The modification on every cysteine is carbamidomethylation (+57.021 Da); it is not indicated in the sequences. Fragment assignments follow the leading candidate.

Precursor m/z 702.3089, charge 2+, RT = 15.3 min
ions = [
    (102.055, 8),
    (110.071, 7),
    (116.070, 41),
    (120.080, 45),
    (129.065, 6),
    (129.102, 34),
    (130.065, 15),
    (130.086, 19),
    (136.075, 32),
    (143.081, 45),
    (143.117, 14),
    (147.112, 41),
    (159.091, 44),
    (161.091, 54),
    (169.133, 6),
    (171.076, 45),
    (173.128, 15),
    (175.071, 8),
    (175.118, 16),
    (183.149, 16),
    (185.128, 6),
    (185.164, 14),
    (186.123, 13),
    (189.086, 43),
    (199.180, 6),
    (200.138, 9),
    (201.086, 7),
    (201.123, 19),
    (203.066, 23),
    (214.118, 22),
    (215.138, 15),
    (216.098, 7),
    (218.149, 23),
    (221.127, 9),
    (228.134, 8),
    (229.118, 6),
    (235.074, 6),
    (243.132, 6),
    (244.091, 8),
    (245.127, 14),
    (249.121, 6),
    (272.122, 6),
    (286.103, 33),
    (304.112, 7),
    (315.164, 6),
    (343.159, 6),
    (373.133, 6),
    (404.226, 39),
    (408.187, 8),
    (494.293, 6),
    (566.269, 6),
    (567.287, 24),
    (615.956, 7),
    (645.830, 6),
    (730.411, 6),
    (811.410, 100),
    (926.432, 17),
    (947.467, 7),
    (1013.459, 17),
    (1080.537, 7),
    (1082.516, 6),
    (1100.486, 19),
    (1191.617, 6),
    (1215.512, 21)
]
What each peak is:
147.112,y(1) +K
218.149,y(2) +A
404.226,y(3) +W
567.287,y(4) +Y
811.410,y(6) +PF
926.432,y(7) +D
1013.459,y(8) +S
1100.486,y(9) +S
1215.512,y(10) +D
189.086,b(2) +ST
304.112,b(3) +D
129.102,y(1)-H2O
130.086,y(1)-NH3
200.138,y(2)-H2O
201.123,y(2)-NH3
171.076,b(2)-H2O
286.103,b(3)-H2O
373.133,b(4)-H2O
161.091,a(2)
175.071,int. SS
203.066,int. DS
245.127,int. PF
408.187,int. PFY
120.080,F immonium
136.075,Y immonium
159.091,W immonium
Possible identities:
1. STDSSDPFYWAK | confident
PTMs: none
Monoisotopic mass: 1402.6041 Da
Explained intensity: 65%
Backbone bonds with an ion: 9 of 11
From protein: Protein transport protein Sec61 subunit alpha (sec61a, Q54XK2)
Protein positions: 55-66

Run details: The study covers Dictyostelium discoideum and Salmonella enterica subsp. enterica serovar Typhimurium str. 14028S. Conditions of this sample: fraction: gel slice 3. Cleaved with trypsin. Spectra from Q Exactive, fragmentation method HCD.